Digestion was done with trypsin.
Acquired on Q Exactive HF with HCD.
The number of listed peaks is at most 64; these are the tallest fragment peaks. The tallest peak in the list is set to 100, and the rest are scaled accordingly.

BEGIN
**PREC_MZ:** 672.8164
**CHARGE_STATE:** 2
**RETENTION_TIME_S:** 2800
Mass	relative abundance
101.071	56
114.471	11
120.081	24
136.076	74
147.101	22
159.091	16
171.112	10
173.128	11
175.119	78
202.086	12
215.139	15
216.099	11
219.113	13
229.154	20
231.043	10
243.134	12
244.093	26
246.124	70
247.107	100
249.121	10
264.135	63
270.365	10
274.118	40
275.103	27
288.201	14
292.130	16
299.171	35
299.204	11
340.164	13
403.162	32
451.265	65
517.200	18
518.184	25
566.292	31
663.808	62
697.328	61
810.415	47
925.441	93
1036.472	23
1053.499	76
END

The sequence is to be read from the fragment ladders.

Precursor at m/z 672.8164 and 2+, hence neutral mass 1343.618 Da.

y series | from C-terminus | start H2O + H+ (19.018):
y1 175.119: +156.101 = R
y2 288.201: +113.082 = L/I
y3 451.265: +163.064 = Y
y4 566.292: +115.027 = D
y5 697.328: +131.036 = M
y6 810.415: +113.087 = L/I
y7 925.441: +115.026 = D
y8 1053.499: +128.058 = Q
Mass difference, last y ion to MH+: 291.13 = a gap that fits Q + Y (order open)

Combined: [291.13]QDLMDYLR. These steps give only the mass of each gap. Any L could be I.

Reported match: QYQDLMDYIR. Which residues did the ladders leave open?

- QY: calculated 291.122, observed 291.13
Calculated mass 1343.618 Da; observed 1343.618 Da.

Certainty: almost certain, 99%
Fragment annotation: {"101.071": "a1", "136.076": "imm Y", "175.119": "y1", "216.099": "internal QD-CO", "244.093": "internal QD", "264.135": "a2", "274.118": "b2-H2O", "275.103": "b2-NH3", "288.201": "y2", "292.130": "b2", "340.164": "y5-H2O^2", "403.162": "b3-NH3", "451.265": "y3", "517.200": "b4-H2O", "518.184": "b4-NH3", "566.292": "y4", "663.808": "parent-H2O^2", "697.328": "y5", "810.415": "y6", "925.441": "y7", "1036.472": "y8-NH3", "1053.499": "y8"}